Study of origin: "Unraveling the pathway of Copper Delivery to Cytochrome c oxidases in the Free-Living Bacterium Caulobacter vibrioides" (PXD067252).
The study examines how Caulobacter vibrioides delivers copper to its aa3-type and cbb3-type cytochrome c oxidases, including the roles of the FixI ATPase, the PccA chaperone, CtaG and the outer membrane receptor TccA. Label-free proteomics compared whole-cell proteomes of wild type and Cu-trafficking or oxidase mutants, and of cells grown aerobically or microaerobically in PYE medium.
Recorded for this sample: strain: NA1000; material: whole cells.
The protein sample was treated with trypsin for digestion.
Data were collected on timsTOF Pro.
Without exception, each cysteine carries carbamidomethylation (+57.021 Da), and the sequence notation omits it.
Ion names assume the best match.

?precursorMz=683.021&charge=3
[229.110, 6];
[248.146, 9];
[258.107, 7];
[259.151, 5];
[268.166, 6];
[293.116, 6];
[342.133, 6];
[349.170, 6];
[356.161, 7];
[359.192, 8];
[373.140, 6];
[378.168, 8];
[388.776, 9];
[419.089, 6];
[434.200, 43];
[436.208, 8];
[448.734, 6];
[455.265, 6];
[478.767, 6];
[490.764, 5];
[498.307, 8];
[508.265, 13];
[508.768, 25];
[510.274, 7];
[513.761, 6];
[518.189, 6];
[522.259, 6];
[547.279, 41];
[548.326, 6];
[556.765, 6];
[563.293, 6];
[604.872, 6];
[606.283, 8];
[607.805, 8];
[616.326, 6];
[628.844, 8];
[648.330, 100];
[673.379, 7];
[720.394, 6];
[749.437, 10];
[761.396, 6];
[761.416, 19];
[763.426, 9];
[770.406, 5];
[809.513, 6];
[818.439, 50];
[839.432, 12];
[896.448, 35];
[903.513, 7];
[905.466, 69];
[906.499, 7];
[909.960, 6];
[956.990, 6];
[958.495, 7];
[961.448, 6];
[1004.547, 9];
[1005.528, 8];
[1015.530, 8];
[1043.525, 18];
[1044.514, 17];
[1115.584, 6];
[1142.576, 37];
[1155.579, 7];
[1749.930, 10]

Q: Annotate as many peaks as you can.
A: 359.19 int SGLT | 434.20 y4 | 448.73 b8²⁺ | 498.31 b4 | 522.26 b9²⁺ | 547.28 y5 | 563.29 b10-NH3²⁺ | 648.33 y6 | 761.42 y7 | 818.44 y8 | 839.43 b7 | 896.45 b8 | 905.47 y9 | 909.96 y17²⁺ | 1004.55 y10 | 1043.53 b9 | 1142.58 b10

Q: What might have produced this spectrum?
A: VELRPEDGFVSGLTLSDGR, 0.99

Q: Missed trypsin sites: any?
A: No.

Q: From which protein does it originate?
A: Tryptophan halogenase (CCNA_00828, A0A0H3C4P5), residues 190 to 208.

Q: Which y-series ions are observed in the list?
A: y4, y5, y6, y7, y8, y9, y10 and y17.

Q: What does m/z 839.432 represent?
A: The peak at m/z 839.432 comes from b7, that is, the first 7 residues (VELRPED), charge 1+.